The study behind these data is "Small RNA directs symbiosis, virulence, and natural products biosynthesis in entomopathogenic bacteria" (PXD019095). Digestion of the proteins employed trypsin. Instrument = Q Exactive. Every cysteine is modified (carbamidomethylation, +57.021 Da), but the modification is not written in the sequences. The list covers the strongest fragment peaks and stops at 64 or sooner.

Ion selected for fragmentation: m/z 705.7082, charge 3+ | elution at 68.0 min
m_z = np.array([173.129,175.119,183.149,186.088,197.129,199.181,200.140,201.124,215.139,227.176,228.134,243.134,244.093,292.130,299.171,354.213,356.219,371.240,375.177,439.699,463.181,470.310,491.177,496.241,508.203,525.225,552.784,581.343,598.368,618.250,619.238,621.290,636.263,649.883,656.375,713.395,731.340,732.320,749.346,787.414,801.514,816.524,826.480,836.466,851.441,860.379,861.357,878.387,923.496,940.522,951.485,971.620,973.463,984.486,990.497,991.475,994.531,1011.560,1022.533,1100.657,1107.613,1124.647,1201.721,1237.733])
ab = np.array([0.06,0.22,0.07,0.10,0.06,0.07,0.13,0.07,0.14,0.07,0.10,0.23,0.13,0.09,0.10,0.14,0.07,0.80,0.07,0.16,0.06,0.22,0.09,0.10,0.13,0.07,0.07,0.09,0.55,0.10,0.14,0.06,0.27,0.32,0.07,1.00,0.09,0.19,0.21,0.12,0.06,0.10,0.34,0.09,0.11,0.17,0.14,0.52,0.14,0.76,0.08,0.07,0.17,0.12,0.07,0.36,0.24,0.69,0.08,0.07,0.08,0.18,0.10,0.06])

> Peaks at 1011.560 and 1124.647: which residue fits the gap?
The gap amounts to 113.087; the matching residue is leucine or isoleucine (L/I) at residue mass 113.084.

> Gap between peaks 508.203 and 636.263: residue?
The gap comes to 128.060. The residue that fits is glutamine (Q), residue mass 128.059.

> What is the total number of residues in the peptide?
The peptide has 18 residues.

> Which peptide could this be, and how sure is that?
QDTYQIELLANLDQVPVR
Conf.: 0.99

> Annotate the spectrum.
m/z 175.119: y1
m/z 186.088: internal AN
m/z 197.129: internal VP
m/z 199.181: internal LL-CO
m/z 200.140: internal NL-CO
m/z 215.139: internal IE-CO
m/z 227.176: internal LL
m/z 228.134: internal NL
m/z 243.134: internal IE
m/z 244.093: b2
m/z 292.130: internal YQ
m/z 299.171: internal LAN
m/z 354.213: y3-NH3
m/z 356.219: internal IEL
m/z 371.240: y3
m/z 470.310: y4
m/z 491.177: b4-NH3
m/z 508.203: b4
m/z 581.343: y5-NH3
m/z 598.368: y5
m/z 618.250: b5-H2O
m/z 619.238: b5-NH3
m/z 636.263: b5
m/z 713.395: y6
m/z 731.340: b6-H2O
m/z 732.320: b6-NH3
m/z 749.346: b6
m/z 826.480: y7
m/z 860.379: b7-H2O
m/z 861.357: b7-NH3
m/z 878.387: b7
m/z 923.496: y8-NH3
m/z 940.522: y8
m/z 973.463: b8-H2O
m/z 991.475: b8
m/z 994.531: y9-NH3
m/z 1011.560: y9
m/z 1107.613: y10-NH3
m/z 1124.647: y10
m/z 1237.733: y11
Likely co-fragmented peptide: IPTEGISLEVLLK (2+, m/z 706.42): y7 801.514, y9 971.620, y10 1100.657, y11 1201.721